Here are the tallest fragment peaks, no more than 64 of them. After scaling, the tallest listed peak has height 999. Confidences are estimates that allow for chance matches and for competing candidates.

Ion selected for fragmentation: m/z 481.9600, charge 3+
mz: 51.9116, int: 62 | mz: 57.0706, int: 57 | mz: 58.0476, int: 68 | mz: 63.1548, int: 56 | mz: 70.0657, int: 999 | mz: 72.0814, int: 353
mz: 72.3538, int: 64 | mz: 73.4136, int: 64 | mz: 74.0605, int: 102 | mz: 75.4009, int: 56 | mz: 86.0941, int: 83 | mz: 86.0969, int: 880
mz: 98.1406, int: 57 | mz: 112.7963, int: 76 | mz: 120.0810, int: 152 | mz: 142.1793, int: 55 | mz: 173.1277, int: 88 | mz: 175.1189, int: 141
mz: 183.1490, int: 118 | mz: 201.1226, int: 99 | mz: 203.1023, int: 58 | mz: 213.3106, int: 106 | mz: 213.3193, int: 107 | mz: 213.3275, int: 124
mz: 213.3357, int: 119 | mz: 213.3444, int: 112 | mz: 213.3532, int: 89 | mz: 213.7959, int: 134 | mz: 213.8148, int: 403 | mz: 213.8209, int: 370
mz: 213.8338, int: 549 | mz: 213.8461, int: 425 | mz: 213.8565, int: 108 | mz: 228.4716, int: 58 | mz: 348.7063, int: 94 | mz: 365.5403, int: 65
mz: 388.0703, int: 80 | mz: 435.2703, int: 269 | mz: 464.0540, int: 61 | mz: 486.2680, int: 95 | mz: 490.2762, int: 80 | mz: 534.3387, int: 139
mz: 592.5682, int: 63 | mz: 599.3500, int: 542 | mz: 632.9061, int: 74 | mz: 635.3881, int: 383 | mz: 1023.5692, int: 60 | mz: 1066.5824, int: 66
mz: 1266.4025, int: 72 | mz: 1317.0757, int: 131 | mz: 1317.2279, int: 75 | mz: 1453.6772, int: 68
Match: LRESLPLTVFLR - high, 99%
Mods: none; Monoisotopic mass: 1442.8609 Da; Explained intensity: 49%; Cleavages seen: 7 of 11; From protein: 40S ribosomal protein S4 (CNAG_00640, J9VF99); Taxon: Cryptococcus neoformans; Precursor neutral mass: 1442.858 Da
Fragment ions:
175.1189,y(1)
435.2703,y(3)
534.3387,y(4)
635.3881,y(5)
486.2680,b(4)
599.3500,b(5)
348.7063,b(6) 2+
173.1277,int(SL-CO)
201.1226,int(SL)
70.0657,immonium P
72.0814,immonium V
74.0605,immonium T
86.0969,immonium L/I
120.0810,immonium F

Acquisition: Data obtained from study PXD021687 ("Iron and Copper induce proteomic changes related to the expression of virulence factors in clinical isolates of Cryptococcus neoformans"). The sample was obtained from Cryptococcus neoformans VNI. Conditions of this sample: strain: clinical isolate 2807 (VNI); material: cytoplasmic protein extract of yeast cells; medium: minimal medium. Digestion: trypsin. The instrument in this experiment was Q Exactive HF.